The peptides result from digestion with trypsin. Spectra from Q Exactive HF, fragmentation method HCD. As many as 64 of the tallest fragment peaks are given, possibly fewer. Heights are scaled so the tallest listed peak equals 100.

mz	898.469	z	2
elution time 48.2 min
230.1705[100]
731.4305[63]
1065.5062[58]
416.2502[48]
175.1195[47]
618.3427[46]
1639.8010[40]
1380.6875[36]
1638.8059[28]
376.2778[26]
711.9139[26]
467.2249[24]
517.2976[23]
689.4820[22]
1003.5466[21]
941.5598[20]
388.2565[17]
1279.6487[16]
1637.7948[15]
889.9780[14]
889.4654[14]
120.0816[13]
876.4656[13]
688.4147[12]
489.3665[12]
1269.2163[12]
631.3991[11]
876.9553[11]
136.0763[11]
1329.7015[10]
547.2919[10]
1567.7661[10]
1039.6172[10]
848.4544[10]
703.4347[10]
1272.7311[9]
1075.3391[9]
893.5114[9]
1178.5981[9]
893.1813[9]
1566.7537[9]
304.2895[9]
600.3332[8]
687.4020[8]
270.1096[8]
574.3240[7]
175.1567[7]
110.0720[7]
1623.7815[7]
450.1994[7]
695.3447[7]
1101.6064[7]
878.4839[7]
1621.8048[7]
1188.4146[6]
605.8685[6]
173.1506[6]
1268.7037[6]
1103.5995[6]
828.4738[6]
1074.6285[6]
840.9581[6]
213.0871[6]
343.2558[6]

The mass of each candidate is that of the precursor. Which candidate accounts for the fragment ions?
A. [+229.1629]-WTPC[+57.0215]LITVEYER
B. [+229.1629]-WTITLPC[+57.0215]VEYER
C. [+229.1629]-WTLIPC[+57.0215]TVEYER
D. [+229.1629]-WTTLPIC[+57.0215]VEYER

[+229.1629]-WTTLPIC[+57.0215]VEYER (D). Matched b and y ions: 10 for A, 13 for B, 10 for C and 16 for D.

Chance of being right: 0.99
Annotation: tag ion = 230.1705, b4 = 731.4305, y8 = 1065.5062, b1 = 416.2502, y1 = 175.1195, b3 = 618.3427, y11 = 1380.6875, y3 = 467.2249, b2 = 517.2976, b6 = 941.5598, a1 = 388.2565, y10 = 1279.6487, parent-H2O++ = 889.4654, imm. Y = 136.0763, b9 = 1329.7015, a4 = 703.4347, y9 = 1178.5981, b3-H2O = 600.3332, y3-NH3 = 450.1994, y5 = 695.3447, b7 = 1101.6064, b11 = 1621.8048, b5 = 828.4738